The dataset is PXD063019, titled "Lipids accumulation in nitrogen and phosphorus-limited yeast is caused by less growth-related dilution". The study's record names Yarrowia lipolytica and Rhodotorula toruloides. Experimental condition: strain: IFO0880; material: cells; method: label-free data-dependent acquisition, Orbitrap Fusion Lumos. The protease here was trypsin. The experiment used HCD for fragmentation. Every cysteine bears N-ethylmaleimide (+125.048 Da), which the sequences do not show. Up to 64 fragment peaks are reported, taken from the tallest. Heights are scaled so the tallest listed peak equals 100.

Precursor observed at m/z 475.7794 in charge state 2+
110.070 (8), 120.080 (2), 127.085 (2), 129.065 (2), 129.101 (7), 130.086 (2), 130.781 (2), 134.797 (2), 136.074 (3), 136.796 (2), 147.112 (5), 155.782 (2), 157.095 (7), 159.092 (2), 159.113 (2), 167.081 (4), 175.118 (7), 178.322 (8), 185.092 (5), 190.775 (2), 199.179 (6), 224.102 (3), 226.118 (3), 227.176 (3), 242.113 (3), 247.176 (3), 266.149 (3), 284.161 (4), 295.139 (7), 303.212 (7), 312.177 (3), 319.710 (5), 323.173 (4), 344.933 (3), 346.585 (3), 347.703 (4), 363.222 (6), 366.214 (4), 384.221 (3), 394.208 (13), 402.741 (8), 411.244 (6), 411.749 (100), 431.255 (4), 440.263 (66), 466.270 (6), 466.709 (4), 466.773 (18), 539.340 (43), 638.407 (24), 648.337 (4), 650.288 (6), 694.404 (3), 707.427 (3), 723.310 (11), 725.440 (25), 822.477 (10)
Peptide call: AGPSVVHRK, confident, 99%
PTMs: none | Formula: C41H71N15O11 | Calculated mass: 949.5457 Da | Mass error: -1.6 ppm | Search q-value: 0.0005 | Species: Rhodotorula toruloides | Precursor neutral mass: 949.544 Da | Cleavage: one end was not made by the enzyme
Matched peaks:
  110.07 imm H
  129.07 b2
  129.10 y1-H2O
  130.09 y1-NH3
  147.11 y1
  157.10 int(PS-CO)
  167.08 int(PS-H2O)
  185.09 int(PS)
  224.10 int(GPS-H2O)
  226.12 b3
  242.11 int(GPS)
  266.15 int(PSV-H2O)
  284.16 int(PSV)
  295.14 b4-H2O
  303.21 y2
  319.71 y5(2+)
  363.22 y6(2+)
  394.21 b5-H2O
  402.74 y7-H2O(2+)
  411.75 y7(2+)
  431.26 y8-H2O(2+)
  440.26 y8(2+)
  466.77 parent-H2O(2+)
  539.34 y4
  638.41 y5
  648.34 b7
  707.43 y6-H2O
  725.44 y6